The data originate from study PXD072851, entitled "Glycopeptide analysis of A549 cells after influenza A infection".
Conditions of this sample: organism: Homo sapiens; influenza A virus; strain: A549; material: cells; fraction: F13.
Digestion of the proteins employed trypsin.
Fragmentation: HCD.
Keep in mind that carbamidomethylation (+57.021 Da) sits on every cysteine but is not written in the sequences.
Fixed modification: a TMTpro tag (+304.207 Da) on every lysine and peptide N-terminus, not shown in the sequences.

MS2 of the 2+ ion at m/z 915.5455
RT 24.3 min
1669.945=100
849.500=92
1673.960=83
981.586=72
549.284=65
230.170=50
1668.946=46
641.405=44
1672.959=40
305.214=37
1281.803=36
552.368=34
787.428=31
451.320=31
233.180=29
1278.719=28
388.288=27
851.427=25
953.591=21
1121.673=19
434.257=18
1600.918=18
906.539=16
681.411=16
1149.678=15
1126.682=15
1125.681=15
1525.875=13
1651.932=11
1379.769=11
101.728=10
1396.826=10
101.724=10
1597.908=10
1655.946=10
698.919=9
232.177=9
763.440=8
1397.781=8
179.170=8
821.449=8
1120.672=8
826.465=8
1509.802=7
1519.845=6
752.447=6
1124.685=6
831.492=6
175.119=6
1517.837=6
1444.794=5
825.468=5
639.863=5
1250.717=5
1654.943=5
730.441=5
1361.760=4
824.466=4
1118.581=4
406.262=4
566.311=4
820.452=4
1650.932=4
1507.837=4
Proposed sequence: EDKPAETK, 0.99
Calculated monoisotopic mass: 1829.0716 Da; Precursor mass error: +2.6 ppm; Intensity explained: 46%; Protein match: LIM domain and actin-binding protein 1 (LIMA1, Q9UHB6); Organism: Homo sapiens; Residues whose order the peaks leave open: none
Ions assigned: tag ion at 305.214 | a1 at 406.262 | b1 at 434.257 | y1 at 451.320 | b2 at 549.284 | y2 at 552.368 | b6^2+ at 639.863 | y6^2+ at 641.405 | y3 at 681.411 | y7^2+ at 698.919 | int. KPAE at 730.441 | y4 at 752.447 | y5-18 at 831.492 | y5 at 849.500 | precursor-18^2+ at 906.539 | a3 at 953.591 | b3 at 981.586 | b5 at 1149.678 | a6 at 1250.717 | b6 at 1278.719 | y6 at 1281.803 | b7-18 at 1361.760 | b7 at 1379.769 | y7 at 1396.826